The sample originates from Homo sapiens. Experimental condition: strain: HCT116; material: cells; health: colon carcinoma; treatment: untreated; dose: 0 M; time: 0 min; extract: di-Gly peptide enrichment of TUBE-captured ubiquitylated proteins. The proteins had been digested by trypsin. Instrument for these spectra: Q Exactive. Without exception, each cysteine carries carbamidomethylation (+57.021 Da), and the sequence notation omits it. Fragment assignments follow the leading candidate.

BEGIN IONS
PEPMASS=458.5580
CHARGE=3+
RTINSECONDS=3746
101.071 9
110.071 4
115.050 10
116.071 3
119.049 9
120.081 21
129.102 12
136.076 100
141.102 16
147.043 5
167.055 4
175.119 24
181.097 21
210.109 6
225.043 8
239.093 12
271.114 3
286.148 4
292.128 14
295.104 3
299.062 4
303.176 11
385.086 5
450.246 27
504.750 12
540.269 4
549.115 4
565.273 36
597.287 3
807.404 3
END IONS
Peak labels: y1 = 175.119, y2 = 303.176, y3 = 450.246, y4 = 565.273, y5 = 807.404, b2 = 292.128, y2-NH3 = 286.148, y8-NH3++ = 597.287, immonium Q = 101.071, immonium F = 120.081, immonium Y = 136.076
Potential peptides:
* YQQFK[GG]DFQR - 0.99
Formula: C62H88N18O18
Calculated mass: 1372.6524 Da
Precursor error: -0.2 ppm
Bond coverage: 6 of 8
Precursor neutral mass: 1372.652 Da